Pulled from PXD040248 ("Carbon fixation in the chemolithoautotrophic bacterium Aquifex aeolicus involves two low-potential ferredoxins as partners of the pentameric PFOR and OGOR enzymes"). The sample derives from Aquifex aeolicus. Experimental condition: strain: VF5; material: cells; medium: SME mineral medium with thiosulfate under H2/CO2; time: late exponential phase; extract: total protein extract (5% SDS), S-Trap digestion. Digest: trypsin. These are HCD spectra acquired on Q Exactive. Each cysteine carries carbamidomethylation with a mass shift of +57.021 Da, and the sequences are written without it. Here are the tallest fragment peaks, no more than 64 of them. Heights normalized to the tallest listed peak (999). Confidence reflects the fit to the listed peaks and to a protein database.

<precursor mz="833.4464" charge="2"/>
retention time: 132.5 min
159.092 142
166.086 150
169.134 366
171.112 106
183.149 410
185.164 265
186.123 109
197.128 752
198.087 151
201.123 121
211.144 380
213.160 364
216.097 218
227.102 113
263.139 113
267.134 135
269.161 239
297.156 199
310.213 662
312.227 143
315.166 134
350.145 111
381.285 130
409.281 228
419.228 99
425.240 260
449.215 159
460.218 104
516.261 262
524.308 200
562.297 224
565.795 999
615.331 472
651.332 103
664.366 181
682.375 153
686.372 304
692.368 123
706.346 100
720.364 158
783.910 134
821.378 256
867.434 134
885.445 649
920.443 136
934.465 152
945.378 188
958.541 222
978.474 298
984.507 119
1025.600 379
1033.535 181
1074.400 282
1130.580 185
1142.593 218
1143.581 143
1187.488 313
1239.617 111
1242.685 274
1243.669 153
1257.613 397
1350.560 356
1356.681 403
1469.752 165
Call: VPIVDGTVPHDVIGTF, probability 0.99
Mods: none | Intensity explained: 61% | Bonds covered: 12 of 15 | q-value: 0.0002 | Taxon: Aquifex aeolicus | Specificity: one end was not made by the enzyme
Labelled peaks:
b11²⁺ 565.795
b2 197.128
b3 310.213
y8 885.445
b12²⁺ 615.331
int PI-CO 183.149
y13 1356.681
y12 1257.613
int PI 211.144
a2 169.134
int IV 213.160
int IV-CO 185.164
int PIVD 425.240
b4 409.281
int PHDVI 562.297
y11 1142.593
b5 524.308
b11 1130.580
b7-H2O 664.366
y14 1469.752
int VPHD 449.215
b7 682.375
y1 166.086
y2 267.134
y15²⁺ 783.910
y8-H2O 867.434
a4 381.285
int TV 201.123
y9 984.507
int PHD 350.145
int IG 171.112
y6 651.332
y4-H2O 419.228